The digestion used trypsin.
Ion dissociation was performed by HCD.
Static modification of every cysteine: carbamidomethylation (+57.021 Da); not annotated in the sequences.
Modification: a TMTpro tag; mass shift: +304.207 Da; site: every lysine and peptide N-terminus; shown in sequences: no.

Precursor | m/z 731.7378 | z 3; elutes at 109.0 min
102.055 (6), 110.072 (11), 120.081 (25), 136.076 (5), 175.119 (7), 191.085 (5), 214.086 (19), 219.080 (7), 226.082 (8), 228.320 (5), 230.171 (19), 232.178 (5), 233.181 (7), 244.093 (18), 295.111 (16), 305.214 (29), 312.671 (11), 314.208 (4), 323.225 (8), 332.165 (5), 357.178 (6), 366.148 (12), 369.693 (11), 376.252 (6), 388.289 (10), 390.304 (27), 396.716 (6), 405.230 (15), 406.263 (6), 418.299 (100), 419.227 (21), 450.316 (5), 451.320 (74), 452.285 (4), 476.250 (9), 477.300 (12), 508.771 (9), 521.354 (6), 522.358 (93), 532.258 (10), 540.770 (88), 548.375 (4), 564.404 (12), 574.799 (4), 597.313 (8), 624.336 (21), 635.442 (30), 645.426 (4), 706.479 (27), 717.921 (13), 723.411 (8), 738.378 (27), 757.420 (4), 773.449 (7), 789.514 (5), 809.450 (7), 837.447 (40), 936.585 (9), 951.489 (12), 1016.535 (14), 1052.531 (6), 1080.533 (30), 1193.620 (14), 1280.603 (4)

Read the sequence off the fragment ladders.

For precursor m/z 731.7378 and charge 3+: neutral mass 2192.192 Da.

Series: y; read from: C-terminus; start: water plus a proton (19.018):
y1 451.320: +432.302 = K(+304.21)
y2 522.358: +71.038 = A
y3 635.442: +113.084 = L/I
y4 706.479: +71.037 = A
Remaining mass between the last y ion and MH+: 1486.72 = a gap of unknown composition

b fragments, read from the N-terminus, starting with one proton (1.007):
b1 406.263: +405.256 = T with the terminal +304.21
b2 477.300: +71.037 = A
b3 624.336: +147.036 = M(+15.99)
b4 738.378: +114.042 = N
b5 837.447: +99.069 = V
b6 951.489: +114.042 = N
b7 1080.533: +129.044 = E
b8 1193.620: +113.087 = L/I

b 1193.620 plus y 706.479 differs from the neutral mass plus two protons by 294.11 = a gap that could be F + M(+15.99), or M + Y

The steps fix TAM(ox)NVNEL[gap 294.11]ALAK, where a mass stands for residues that they leave open. Leu and Ile weigh the same, so both are written L.

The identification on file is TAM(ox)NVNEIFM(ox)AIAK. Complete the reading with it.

294.11 Da is FM(ox), whose residues add up to 294.104.
Total: 2192.183 Da calculated, 2192.192 Da from the precursor.

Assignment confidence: 0.90
Runners-up: TSMNVNEIFM(ox)AIAK - 0.10
Annotated peaks under the best match:
Imm-E 102.055
Imm-F 120.081
whole tag 305.214
int. M(ox)AI 332.165
int. NEI 357.178
int. FM(ox)A 366.148
b1 406.263
y1 451.320
b2 477.300
y2 522.358
b3 624.336
y3 635.442
y4 706.479
b4 738.378
b5-CH4SO 773.449
y5-CH4SO 789.514
a5 809.450
b5 837.447
y6-CH4SO 936.585
b6 951.489
b7-CH4SO 1016.535
a7 1052.531
b7 1080.533
b8 1193.620